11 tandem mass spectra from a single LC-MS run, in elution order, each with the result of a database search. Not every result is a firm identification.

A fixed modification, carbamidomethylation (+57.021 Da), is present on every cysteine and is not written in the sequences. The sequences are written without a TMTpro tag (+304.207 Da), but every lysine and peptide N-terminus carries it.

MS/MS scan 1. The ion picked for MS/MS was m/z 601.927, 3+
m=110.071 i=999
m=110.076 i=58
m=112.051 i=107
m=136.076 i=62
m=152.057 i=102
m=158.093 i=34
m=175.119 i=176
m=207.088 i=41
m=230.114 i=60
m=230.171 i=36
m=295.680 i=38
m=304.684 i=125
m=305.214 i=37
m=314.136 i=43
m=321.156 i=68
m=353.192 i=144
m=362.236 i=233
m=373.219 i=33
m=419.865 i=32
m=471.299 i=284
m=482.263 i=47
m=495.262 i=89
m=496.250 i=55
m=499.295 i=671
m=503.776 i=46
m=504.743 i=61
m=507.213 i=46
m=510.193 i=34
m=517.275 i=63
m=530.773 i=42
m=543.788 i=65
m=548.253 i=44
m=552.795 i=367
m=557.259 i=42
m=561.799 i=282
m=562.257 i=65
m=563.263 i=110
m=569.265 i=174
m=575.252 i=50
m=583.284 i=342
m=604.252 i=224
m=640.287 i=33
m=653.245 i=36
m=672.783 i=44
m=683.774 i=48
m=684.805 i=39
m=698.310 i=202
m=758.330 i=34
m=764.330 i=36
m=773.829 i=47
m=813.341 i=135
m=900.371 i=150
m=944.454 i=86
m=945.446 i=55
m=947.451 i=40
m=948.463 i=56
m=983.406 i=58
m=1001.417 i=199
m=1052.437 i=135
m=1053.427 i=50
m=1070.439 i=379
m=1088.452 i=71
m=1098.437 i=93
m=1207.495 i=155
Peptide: GHHS[Phospho]TSDDSSAYR [98%]
Organism: Homo sapiens; Cleavage: one end was not made by the enzyme
Marked peaks: H immonium 110.071, b2 499.295, y10-H3PO4 1070.439, y5 583.284, a2 471.299, b1 362.236, y11-H3PO4++ 604.252, y6 698.310, y9 1001.417, y1 175.119, parent-H3PO4+++ 569.265, y11-H3PO4 1207.495, y8 900.371, b4-H3PO4++ 353.192, y7 813.341, b7-H2O 1088.452, y2-NH3 321.156, b8-H3PO4++ 562.257, Y immonium 136.076, b7-H3PO4++ 504.743, y9-H2O 983.406, y4 496.250, y12-H3PO4++ 672.783, b11-H3PO4++ 684.805, intact tag 305.214, y11++ 653.245, y1-NH3 158.093

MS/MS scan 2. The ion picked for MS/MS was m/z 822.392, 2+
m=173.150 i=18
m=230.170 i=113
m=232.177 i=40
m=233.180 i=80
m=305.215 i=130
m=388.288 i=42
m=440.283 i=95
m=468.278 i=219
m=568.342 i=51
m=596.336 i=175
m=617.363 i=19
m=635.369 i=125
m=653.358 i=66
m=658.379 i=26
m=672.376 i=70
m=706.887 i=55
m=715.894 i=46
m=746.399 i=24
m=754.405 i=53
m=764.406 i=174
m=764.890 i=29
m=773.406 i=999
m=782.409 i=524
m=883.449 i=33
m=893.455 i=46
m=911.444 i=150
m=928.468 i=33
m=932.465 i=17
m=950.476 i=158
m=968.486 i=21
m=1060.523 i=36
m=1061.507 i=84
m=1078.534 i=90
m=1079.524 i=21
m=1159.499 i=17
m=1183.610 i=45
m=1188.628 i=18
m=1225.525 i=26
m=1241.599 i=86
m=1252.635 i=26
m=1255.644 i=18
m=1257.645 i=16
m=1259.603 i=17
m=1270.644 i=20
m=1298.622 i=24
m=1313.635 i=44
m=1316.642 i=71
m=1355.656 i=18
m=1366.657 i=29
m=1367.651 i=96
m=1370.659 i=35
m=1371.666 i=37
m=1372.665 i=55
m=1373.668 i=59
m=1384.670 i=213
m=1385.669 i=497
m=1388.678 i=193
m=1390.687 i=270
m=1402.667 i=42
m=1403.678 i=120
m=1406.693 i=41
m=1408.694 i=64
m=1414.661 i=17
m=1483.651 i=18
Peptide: YQGEEKS[Phospho]D [99%]
Organism: Homo sapiens; Cleavage: one end was not made by the enzyme
Marked peaks: parent-H3PO4++ 773.406, b4 782.409, b1 468.278, b2 596.336, y4-H3PO4 764.406, y6-H3PO4 950.476, b5 911.444, intact tag 305.215, y3-H3PO4 635.369, a1 440.283, y7-H3PO4 1078.534, b6++ 672.376, b3 653.358, b7-H3PO4++ 706.887, a4 754.405, a2 568.342, y5-H3PO4 893.455, a5 883.449

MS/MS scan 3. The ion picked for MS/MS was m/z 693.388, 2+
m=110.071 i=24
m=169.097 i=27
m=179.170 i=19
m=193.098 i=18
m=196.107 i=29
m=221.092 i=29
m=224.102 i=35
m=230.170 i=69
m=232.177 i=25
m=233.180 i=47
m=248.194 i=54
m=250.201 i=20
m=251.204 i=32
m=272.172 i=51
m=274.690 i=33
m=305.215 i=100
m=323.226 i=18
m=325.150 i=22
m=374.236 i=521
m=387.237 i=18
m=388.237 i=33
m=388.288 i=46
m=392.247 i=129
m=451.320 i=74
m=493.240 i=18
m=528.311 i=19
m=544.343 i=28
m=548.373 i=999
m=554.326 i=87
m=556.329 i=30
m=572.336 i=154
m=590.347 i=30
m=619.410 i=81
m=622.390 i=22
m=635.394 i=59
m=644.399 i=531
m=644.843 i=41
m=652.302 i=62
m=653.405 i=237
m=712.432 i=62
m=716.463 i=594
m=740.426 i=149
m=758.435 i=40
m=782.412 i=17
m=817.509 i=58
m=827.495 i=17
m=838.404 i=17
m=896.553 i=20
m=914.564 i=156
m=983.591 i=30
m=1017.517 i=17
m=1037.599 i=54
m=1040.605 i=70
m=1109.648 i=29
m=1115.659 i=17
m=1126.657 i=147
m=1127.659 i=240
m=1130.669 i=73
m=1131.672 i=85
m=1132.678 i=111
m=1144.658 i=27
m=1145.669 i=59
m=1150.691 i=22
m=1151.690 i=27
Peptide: S[Phospho]PTPAPK [99%]
Organism: Homo sapiens; Cleavage: one end was not made by the enzyme
Marked peaks: y2 548.373, y4 716.463, parent-H3PO4++ 644.399, y6 914.564, b3-H3PO4 572.336, b5-H3PO4 740.426, intact tag 305.215, y3 619.410, y1 451.320, b3-H2O 652.302, y5 817.509, internal PA 169.097, y6-H2O 896.553, b5 838.404

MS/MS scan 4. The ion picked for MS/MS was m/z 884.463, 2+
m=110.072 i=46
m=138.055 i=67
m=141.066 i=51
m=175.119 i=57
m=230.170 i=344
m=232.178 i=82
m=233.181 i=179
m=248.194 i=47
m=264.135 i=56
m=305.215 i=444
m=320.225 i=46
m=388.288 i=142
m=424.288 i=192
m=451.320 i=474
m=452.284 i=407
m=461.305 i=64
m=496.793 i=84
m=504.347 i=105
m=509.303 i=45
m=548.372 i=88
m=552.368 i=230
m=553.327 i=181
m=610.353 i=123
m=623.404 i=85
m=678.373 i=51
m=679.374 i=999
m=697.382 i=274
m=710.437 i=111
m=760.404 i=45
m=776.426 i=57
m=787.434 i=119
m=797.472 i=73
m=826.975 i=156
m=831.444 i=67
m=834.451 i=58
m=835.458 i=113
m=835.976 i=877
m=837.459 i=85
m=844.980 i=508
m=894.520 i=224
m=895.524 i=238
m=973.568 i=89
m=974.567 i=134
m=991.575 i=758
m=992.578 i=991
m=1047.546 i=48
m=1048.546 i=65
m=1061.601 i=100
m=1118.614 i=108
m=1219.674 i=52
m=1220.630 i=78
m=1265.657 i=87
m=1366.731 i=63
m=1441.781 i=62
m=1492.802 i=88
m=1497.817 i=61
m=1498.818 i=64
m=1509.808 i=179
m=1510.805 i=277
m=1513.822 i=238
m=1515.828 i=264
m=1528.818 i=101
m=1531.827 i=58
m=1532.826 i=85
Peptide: FTGS[Phospho]PPSSATK [99%]
Organism: Homo sapiens; Cleavage: one end was not made by the enzyme
Marked peaks: b4-H3PO4 679.374, y7 991.575, y1 451.320, intact tag 305.215, b1 452.284, y6 isotope 895.524, y2 552.368, y6 894.520, a1 424.288, b2 553.327, b3 610.353, y4 710.437, y7-H2O 973.568, y3 623.404, y5 797.472, b5-H3PO4 776.426, b8-H3PO4 1047.546

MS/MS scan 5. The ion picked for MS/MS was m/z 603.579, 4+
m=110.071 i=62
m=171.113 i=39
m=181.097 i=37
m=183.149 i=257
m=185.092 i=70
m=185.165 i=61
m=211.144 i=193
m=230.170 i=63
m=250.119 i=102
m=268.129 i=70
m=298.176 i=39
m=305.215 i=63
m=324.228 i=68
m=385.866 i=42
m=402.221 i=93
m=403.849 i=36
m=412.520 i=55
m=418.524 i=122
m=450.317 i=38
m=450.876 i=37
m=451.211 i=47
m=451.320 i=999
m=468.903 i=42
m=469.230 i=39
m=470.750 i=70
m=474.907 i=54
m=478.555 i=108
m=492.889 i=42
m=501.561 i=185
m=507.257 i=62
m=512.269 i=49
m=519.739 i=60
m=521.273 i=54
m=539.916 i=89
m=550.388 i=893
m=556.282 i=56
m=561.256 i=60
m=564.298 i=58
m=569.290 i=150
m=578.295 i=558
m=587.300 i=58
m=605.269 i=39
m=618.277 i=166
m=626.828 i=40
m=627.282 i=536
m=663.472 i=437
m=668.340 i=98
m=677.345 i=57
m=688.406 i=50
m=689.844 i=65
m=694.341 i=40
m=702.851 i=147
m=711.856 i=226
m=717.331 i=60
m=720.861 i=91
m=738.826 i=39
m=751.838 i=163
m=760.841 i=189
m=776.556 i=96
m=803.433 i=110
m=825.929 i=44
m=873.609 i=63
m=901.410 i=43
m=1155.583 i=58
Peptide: RTGS[Phospho]DHTNPTSPLLVK [60%]; alternatively RT[Phospho]GSDHTNPTSPLLVK [40%]
Same sequence; the site is what is uncertain.
Organism: Homo sapiens
Marked peaks for the leading candidate: y1 451.320, y2 550.388, b8-H3PO4++ 578.295, b8++ 627.282, y3 663.472, internal PL-CO 183.149, internal PL 211.144, b11-H2O++ 760.841, b8-H2O++ 618.277, b8+++ 418.524, b5-H3PO4 803.433, y4 776.556, b5-H3PO4++ 402.221, b11-H3PO4++ 720.861, b6-H3PO4++ 470.750, internal SP 185.092, internal PLL 324.228, intact tag 305.215, y5 873.609, H immonium 110.071, b7-H2O++ 561.256, b6++ 519.739, b10-H2O++ 717.331, b8-H3PO4 1155.583, b10-H3PO4++ 677.345, b7-H3PO4++ 521.273, b4-H3PO4 688.406, b5++ 451.211, b13-H3PO4++ 825.929, b5 901.410, internal SPL 298.176, b9+++ 450.876

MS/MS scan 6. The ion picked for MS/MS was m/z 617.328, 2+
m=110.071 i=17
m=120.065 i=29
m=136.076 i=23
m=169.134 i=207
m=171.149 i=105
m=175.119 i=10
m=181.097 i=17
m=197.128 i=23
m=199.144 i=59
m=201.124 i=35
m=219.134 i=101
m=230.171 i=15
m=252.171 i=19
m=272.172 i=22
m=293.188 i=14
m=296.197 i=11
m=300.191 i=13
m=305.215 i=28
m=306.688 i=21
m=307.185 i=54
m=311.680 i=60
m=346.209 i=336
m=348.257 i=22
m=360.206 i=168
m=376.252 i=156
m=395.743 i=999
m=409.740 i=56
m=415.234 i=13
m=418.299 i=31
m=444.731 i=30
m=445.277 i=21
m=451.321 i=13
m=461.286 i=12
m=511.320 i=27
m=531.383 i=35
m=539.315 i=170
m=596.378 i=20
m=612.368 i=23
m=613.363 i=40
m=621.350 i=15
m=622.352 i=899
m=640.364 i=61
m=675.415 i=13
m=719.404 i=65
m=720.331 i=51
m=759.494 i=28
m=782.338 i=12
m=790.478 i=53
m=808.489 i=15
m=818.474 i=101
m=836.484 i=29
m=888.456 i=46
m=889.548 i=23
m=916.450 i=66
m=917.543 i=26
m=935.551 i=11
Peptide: AYT[Phospho]PVVVT [99%]
Cleavage: one end was not made by the enzyme
Marked peaks: b3-H3PO4 622.352, b2 539.315, b1 376.252, y2 219.134, b5-H3PO4 818.474, b5 916.450, b4-H3PO4 719.404, b3 720.331, a5 888.456, y2-H2O 201.124, y1 120.065, intact tag 305.215, a2 511.320, b6-H3PO4 917.543, Y immonium 136.076, a1 348.257, y3-H2O 300.191, internal PVV 296.197

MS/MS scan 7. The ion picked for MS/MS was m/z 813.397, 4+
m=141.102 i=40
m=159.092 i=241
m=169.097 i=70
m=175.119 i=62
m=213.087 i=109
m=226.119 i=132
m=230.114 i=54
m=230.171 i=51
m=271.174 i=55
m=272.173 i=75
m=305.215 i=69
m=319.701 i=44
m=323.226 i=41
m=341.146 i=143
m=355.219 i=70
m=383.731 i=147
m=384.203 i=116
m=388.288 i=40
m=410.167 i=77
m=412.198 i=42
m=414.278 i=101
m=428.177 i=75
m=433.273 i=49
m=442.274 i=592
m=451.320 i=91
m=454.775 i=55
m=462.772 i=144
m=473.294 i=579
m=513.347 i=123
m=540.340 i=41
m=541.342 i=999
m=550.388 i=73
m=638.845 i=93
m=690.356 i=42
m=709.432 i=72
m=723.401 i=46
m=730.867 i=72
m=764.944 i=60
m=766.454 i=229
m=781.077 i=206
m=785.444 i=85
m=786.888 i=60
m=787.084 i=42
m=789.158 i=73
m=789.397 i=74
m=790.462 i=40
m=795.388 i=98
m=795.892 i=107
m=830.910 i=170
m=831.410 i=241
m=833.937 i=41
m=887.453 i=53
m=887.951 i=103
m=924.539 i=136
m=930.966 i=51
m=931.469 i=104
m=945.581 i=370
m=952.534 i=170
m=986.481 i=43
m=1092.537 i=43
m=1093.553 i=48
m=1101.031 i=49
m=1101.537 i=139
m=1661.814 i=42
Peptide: HVPAGWPDQSLAES[Phospho]DSEDPSGKPR [95%]
Organism: Homo sapiens; Cleavage: one end was not made by the enzyme
Marked peaks: b2 541.342, b1 442.274, y6++ 473.294, y6 945.581, W immonium 159.092, y13-H3PO4++ isotope 831.410, b5 766.454, y13-H3PO4++ 830.910, b6 952.534, b5++ 383.731, internal PDQ 341.146, a6 924.539, internal PAG 226.119, a2 513.347, internal PD 213.087, y12-H3PO4++ isotope 795.892, y15-H3PO4++ isotope 931.469, y14-H3PO4++ isotope 887.951, a1 414.278, y12-H3PO4++ 795.388, y9++ 638.845, y2 272.173, internal PDQS 428.177, b4 709.432, y11-H3PO4++ 730.867, internal PA 169.097, b4++ 355.219, intact tag 305.215, y1 175.119, b2++ 271.174, y14-H3PO4++ 887.453, y15-H3PO4++ 930.966, y18-H3PO4++ 1101.031, b3++ 319.701, b10++ 690.356, internal PAGW 412.198, internal PA-CO 141.102

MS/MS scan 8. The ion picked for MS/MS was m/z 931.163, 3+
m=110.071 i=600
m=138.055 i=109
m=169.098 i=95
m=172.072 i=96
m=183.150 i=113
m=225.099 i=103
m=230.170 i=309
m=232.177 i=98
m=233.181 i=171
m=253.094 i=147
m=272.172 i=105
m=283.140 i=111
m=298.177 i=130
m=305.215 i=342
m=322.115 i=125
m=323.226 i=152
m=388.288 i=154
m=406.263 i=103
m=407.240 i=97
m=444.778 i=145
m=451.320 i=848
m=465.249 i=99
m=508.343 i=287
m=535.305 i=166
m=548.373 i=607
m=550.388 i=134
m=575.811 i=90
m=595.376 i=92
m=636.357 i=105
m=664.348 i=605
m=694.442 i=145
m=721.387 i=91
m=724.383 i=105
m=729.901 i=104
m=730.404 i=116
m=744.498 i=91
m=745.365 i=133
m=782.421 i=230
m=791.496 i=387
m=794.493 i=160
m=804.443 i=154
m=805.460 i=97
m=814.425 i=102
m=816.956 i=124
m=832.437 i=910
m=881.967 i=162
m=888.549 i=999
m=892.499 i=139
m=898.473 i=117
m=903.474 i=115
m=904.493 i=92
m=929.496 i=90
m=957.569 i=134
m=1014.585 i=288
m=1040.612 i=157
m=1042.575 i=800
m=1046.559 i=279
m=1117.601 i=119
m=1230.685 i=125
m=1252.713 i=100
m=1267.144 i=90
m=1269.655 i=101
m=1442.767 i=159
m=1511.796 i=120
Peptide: TEEPAPIPISHSATS[Phospho]PPGSVK isolated at M+1 [95%]
Organism: Homo sapiens
Marked peaks: y6 888.549, b5 832.437, y1 451.320, b7 1042.575, b3 664.348, H immonium 110.071, y5 791.496, intact tag 305.215, a7 1014.585, b12++ 782.421, b2 535.305, a5 804.443, y6++ 444.778, y4 694.442, y2 550.388, y7-H3PO4 957.569, internal PIS 298.177, b11-H2O++ isotope 730.404, a3 636.357, b11-H2O++ 729.901, internal SH 225.099, b1 406.263, b5-H2O 814.425, b9 1252.713, internal PA 169.098, b6 929.496

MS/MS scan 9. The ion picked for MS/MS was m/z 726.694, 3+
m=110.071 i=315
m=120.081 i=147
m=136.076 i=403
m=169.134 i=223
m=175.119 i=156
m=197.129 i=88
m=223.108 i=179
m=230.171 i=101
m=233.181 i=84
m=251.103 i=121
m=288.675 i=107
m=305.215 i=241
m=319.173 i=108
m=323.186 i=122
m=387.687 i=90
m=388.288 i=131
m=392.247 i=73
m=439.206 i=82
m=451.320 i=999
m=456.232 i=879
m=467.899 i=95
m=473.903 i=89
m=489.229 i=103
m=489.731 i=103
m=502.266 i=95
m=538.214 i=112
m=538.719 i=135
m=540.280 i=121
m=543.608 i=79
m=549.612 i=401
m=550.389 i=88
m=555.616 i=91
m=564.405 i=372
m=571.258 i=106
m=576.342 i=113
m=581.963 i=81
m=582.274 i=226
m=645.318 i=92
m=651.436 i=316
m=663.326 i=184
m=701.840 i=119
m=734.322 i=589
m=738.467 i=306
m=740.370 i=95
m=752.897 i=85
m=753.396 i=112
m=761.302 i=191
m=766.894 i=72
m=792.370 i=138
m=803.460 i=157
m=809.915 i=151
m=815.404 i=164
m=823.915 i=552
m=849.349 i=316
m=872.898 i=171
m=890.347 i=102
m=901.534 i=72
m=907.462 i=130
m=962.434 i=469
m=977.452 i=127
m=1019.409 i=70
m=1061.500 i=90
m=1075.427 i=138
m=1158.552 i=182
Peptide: SS[Phospho]SDEQGLSYSSLK isolated at M+2 [55%]; alternatively SSS[Phospho]DEQGLSYSSLK isolated at M+2 [40%]
Same sequence; the site is what is uncertain.
Organism: Homo sapiens
Marked peaks for the leading candidate: y1 451.320, Y immonium 136.076, y2 564.405, y3 651.436, y4 738.467, intact tag 305.215, b4 761.302, b4-H3PO4 663.326, b5-H3PO4 792.370, b7 1075.427, b7-H3PO4 977.452, b5 890.347, b1 392.247, y5 901.534

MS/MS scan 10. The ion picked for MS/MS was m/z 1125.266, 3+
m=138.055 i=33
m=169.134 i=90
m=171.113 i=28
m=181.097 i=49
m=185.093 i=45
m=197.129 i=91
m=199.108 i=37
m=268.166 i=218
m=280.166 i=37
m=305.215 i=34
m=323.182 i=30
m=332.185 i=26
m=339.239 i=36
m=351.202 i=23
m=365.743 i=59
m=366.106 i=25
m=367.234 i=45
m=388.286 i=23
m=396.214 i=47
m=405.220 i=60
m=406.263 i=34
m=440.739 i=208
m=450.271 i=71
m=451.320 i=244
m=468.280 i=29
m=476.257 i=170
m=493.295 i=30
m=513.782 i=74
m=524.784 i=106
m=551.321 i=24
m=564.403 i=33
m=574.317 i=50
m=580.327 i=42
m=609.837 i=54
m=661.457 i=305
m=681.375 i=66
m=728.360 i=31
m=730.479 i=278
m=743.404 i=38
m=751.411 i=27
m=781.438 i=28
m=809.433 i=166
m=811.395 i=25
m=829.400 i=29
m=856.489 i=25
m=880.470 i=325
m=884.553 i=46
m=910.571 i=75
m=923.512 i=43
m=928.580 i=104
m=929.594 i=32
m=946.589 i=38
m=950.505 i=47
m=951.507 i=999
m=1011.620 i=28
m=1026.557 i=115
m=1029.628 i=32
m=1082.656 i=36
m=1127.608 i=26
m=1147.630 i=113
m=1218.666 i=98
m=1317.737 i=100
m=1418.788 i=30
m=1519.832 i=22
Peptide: TSSTQAAPVAVTTPTVSSGQATPTS[Phospho]PIK [99%]
Organism: Homo sapiens; Cleavage: one end was not made by the enzyme
Marked peaks: b7 951.507, b6 880.470, y3 661.457, y4-H3PO4 730.479, y1 451.320, internal APV 268.166, b5 809.433, y6 1026.557, b9 1147.630, y6-H3PO4 928.580, b11 1317.737, b10 1218.666, internal PV 197.129, internal PV-CO 169.134, y6++ 513.782, b4 681.375, y4-H3PO4++ 365.743, internal TP-H2O 181.097, internal PVAV 367.234, a7 923.512, b3 580.327, internal TP 199.108, intact tag 305.215, b1 406.263, y2 564.403, y7-H3PO4 1029.628, b12 1418.788, b2 493.295, internal PVAVT 468.280, internal VA 171.113, a5 781.438, y7 1127.608, internal PTS[Phospho] 366.106, b13 1519.832

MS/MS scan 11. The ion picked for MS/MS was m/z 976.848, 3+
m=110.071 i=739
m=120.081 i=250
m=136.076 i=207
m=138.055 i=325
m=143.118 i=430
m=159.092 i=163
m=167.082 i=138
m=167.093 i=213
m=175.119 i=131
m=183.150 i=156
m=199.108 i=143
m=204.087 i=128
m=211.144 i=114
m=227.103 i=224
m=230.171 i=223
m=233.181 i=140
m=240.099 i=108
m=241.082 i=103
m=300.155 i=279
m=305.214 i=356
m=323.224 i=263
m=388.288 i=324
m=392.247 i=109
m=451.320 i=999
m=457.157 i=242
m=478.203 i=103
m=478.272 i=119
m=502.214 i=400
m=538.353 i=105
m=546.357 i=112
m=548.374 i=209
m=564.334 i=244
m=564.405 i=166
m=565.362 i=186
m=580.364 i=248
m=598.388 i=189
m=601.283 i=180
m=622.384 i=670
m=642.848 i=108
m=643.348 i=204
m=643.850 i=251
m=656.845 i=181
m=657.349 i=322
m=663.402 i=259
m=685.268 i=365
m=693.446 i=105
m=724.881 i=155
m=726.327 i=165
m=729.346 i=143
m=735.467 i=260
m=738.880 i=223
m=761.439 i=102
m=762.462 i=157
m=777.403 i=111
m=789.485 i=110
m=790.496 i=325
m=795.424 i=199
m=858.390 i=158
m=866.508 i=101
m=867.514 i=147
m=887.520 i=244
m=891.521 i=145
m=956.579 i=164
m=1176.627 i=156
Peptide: QIIEDQSGHY[Phospho]IWVPSPEKL isolated at M+1 [20%]; alternatively QIIEDQSGHYIWVPS[Phospho]PEKL isolated at M+1 [15%]
Same sequence; the site is what is uncertain.
Marked peaks for the leading candidate: H immonium 110.071, intact tag 305.214, y4 790.496, b9++ isotope 657.349, Y immonium 136.076, b9++ 656.845, y2 564.405, y6-H2O 956.579, W immonium 159.092, b2 546.357, y3 693.446

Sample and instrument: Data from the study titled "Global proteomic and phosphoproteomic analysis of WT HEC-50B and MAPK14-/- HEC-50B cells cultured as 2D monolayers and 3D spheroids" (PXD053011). The sample material stems from Homo sapiens. Cleavage enzyme: trypsin. Peptides were fragmented with HCD and the spectra were recorded on Orbitrap Exploris 480.